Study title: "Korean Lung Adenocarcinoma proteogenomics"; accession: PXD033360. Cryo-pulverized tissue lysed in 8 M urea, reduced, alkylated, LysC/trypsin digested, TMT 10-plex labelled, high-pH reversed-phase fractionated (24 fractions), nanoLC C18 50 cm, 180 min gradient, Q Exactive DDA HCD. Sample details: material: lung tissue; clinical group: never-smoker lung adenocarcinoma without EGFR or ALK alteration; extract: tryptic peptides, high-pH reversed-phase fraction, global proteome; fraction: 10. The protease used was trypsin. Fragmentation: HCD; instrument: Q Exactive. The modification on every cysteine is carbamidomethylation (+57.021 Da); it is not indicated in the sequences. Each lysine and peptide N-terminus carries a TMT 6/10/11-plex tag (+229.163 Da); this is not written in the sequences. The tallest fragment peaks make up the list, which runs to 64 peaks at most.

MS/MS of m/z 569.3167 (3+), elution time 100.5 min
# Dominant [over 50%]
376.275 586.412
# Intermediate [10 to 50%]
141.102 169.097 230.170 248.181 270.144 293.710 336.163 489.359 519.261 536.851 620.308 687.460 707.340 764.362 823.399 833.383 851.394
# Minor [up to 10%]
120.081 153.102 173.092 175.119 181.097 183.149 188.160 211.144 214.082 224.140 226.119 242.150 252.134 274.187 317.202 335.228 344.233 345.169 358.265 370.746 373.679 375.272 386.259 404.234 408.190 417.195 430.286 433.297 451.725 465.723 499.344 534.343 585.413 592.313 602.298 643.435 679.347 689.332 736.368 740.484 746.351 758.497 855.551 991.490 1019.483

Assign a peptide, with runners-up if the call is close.
SSDTSGSPATPLK (prob. 99%)

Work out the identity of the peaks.
y1 376.275
y2 489.359
y3 586.412
y3++ 293.710
y4 687.460
y4++ 344.233
y5 758.497
y6 855.551
b1 317.202
b2 404.234
b3 519.261
b4 620.308
b5 707.340
b6 764.362
b7 851.394
b9 1019.483
y1-H2O 358.265
y4-H2O++ 335.228
y5-H2O 740.484
y5-H2O++ 370.746
b4-H2O 602.298
b5-H2O 689.332
b6-H2O 746.351
b7-H2O 833.383
a4 592.313
a5 679.347
a6 736.368
a7 823.399
a9 991.490
int PA-CO 141.102
int PA 169.097
int AT 173.092
int PL-CO 183.149
int PL 211.144
int PAT-H2O 252.134
int PAT 270.144
cleaved tag 230.170

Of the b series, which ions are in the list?
b1, b2, b3, b4, b5, b6, b7 and b9.

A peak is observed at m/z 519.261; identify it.
At m/z 519.261: b3, corresponding to the first 3 residues (SSD), charge 1+.